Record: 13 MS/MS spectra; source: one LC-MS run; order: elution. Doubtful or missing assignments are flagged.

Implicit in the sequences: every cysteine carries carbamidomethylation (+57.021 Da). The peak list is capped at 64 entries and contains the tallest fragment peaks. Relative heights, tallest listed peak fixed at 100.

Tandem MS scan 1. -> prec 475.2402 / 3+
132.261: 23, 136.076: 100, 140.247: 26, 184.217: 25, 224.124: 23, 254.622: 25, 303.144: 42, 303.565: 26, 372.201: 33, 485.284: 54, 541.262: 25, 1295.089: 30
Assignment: RTNLYAYGSYSK via the M+1 peak
Certainty: strong
Elemental formula: C64H95N17O20 | Protein match: Porin (O9570_02580, A0A9W5AC69) | Order not fixed by the main ion series: R1-N3, Y5-Y7, G8-K12
Annotated peaks: 136.08 = immonium Y | 485.28 = b4 | 372.20 = b3 | 541.26 = y5

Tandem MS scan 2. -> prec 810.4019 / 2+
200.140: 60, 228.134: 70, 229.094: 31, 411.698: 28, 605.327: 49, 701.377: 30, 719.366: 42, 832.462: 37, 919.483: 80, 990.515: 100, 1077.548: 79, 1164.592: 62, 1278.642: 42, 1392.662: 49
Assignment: NLNNSSASLNTSLQ(+0.98)R
Certainty: strong
Other candidates: NLNNSSASLN(+0.98)TSLQR [very weak]
Too few site-determining ions to place the modification firmly.
Elemental formula: C64H110N22O27 | Order not fixed by the main ion series: N1-L2, T11-R15
Annotated peaks for the leading candidate: 990.52 = y9 | 919.48 = y8 | 1077.55 = y10 | 228.13 = b2 | 1164.59 = y11 | 200.14 = a2 | 1392.66 = y13 | 605.33 = y5 | 719.37 = y6 | 1278.64 = y12 | 832.46 = y7 | 229.09 = internal-NN

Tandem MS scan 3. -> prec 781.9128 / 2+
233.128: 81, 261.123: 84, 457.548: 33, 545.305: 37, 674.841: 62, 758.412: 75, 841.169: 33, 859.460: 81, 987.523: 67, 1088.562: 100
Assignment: LTPYTQTGGVLQQ(+0.98)R
Certainty: weak
Other candidates: LTPYTQTGGVLQ(+0.98)QR [weak]
Too few site-determining ions to place the modification firmly.
Annotated peaks for the leading candidate: 1088.56 = y10 | 261.12 = internal-PY | 233.13 = internal-PY-CO | 859.46 = y8 | 758.41 = y7 | 987.52 = y9 | 674.84 = y12²⁺ | 545.31 = y4

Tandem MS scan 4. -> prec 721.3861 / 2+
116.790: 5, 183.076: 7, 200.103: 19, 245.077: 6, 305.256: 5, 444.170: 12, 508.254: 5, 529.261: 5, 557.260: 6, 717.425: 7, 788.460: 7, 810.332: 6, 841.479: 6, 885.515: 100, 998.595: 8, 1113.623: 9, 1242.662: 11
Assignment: AQQ(+0.98)DLPAGATVTLR
Certainty: strong
Elemental formula: C61H104N18O22 | Protein match: Chitin-binding protein CbpD (cbpD, Q9I589) | Order not fixed by the main ion series: A1-Q2, G8-R14
Annotated peaks: 885.52 = y9 | 200.10 = b2 | 444.17 = b4 | 1242.66 = y12 | 1113.62 = y11 | 998.60 = y10 | 183.08 = b2-NH3 | 788.46 = y8 | 717.43 = y7 | 245.08 = internal-Q(+0.98)D | 557.26 = b5 | 529.26 = a5

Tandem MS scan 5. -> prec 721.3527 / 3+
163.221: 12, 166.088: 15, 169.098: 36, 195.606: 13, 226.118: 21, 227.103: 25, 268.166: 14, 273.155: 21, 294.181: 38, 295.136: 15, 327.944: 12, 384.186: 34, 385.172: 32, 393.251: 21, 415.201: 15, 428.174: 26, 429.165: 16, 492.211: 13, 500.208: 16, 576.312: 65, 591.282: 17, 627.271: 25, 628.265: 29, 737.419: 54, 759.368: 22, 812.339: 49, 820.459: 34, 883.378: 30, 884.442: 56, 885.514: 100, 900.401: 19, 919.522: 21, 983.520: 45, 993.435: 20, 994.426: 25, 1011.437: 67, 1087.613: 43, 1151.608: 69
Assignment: TGPQ(+0.98)PSQDAQPAVM(+15.99)SSAVVFK
Certainty: weak
Other candidates: TGPQPSQ(+0.98)DAQPAVM(+15.99)SSAVVFK [very weak]
Too few site-determining ions to place the modification firmly.
Protein match: Secreted exoenzyme S (exoS, G3XDA1)
Annotated peaks for the leading candidate: 1151.61 = y11 | 1011.44 = b10 | 576.31 = y11²⁺ | 884.44 = y8 | 737.42 = y7 | 812.34 = b8 | 983.52 = y9 | 1087.61 = y11-CH4SO | 294.18 = y2 | 169.10 = internal-PA | 820.46 = y8-CH4SO | 385.17 = b4 | 883.38 = b9 | 428.17 = internal-PSQD | 227.10 = internal-PQ(+0.98) | 627.27 = internal-PSQDAQ | 919.52 = y9-CH4SO | 393.25 = y3 | 226.12 = internal-QP | 993.44 = b10-H2O | 415.20 = internal-PAVM(+15.99) | 268.17 = internal-PAV

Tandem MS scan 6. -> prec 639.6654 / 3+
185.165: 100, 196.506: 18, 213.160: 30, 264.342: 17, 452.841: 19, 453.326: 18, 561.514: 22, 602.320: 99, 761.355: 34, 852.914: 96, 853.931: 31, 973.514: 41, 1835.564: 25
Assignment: VIDFNRLN(+0.98)PGSTPATTGR
Certainty: very weak
Other candidates: VIDFN(+0.98)RLNPGSTPATTGR [very weak]
Annotated peaks for the leading candidate: 185.17 = a2 | 602.32 = y6 | 852.91 = y16²⁺ | 973.51 = b8 | 213.16 = b2

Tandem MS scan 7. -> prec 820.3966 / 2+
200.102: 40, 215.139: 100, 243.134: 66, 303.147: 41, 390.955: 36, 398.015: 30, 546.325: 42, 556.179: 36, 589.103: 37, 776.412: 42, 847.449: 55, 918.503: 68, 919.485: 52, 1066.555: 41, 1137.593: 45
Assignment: IEDTDFAAETANLTK via the M+1 peak
Certainty: strong
Elemental formula: C70H111N17O28 | Order not fixed by the main ion series: I1-E2, D3-F6, E9-T10, A11-K15
Annotated peaks: 215.14 = a2 | 918.50 = y9 | 243.13 = b2 | 847.45 = y8 | 546.33 = y5 | 776.41 = y7

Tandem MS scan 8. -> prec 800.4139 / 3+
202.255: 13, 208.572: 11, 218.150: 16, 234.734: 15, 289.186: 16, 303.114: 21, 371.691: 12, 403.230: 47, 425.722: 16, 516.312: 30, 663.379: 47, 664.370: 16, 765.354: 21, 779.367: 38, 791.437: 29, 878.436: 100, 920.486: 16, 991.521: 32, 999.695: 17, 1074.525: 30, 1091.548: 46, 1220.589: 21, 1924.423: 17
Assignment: NYEFIFRTIGRDDQQGPAAAK via the M+2 peak
Certainty: weak
Annotated peaks: 878.44 = b14²⁺ | 289.19 = y3 | 218.15 = y2

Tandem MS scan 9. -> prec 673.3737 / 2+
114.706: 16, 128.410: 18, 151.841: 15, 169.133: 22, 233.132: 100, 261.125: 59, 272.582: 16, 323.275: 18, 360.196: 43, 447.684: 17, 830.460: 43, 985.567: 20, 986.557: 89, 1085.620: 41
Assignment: M(+15.99)LVGVN(+0.98)VLADAVK
Certainty: moderate
Annotated peaks: 233.13 = a2 | 986.56 = y10 | 261.13 = b2 | 360.20 = b3 | 830.46 = y8 | 1085.62 = y11

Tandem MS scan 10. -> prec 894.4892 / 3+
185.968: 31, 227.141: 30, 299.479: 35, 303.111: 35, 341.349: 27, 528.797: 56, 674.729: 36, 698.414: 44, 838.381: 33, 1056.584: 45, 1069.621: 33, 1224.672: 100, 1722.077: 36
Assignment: VTERPEVISFAGGLPAPGGFPVEVVR via the M+1 peak
Certainty: weak
Annotated peaks: 1224.67 = y12 | 528.80 = y10²⁺ | 1056.58 = y10 | 698.41 = y6

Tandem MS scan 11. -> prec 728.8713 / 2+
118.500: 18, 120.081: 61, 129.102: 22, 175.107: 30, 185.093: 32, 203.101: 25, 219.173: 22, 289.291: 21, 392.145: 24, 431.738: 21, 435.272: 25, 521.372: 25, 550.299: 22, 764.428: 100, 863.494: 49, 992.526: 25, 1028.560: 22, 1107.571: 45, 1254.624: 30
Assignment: TTFDEVTIDFLR
Certainty: very strong
Elemental formula: C66H101N15O22 | Order not fixed by the main ion series: T7-I8, F10-R12
Annotated peaks: 764.43 = y6 | 120.08 = immonium F | 863.49 = y7 | 1107.57 = y9 | 185.09 = b2-H2O | 1254.62 = y10 | 175.11 = a2 | 203.10 = b2 | 435.27 = y3 | 992.53 = y8 | 392.15 = internal-FDE | 550.30 = y4

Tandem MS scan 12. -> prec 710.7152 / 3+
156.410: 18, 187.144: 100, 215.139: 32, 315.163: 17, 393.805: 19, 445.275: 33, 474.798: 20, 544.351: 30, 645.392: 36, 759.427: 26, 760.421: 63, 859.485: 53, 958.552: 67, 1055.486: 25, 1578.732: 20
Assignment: TIVTNAGEEASVVVN(+0.98)TVLQGK
Certainty: strong
Elemental formula: C91H156N24O34 | Protein match: Chaperonin GroEL (groL, A0A0X8P2I1) | Order not fixed by the main ion series: T1-I2, V3-V12, L18-K21
Annotated peaks: 187.14 = a2 | 958.55 = y9 | 760.42 = y7 | 859.49 = y8 | 645.39 = y6 | 445.28 = y4 | 215.14 = b2 | 544.35 = y5 | 1055.49 = b11-H2O | 315.16 = y3-NH3

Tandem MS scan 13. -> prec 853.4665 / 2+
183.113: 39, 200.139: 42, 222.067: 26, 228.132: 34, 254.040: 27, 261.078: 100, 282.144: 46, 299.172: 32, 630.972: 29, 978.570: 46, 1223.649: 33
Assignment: QVAALEDPFVLIFDK via the M+1 peak
Certainty: weak
Annotated peaks: 978.57 = y8 | 282.14 = b3-NH3 | 200.14 = a2 | 228.13 = b2 | 299.17 = b3

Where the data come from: The study covers Pseudomonas aeruginosa and Achromobacter xylosoxidans. Digestion was done with trypsin. Spectra were acquired on Q Exactive HF.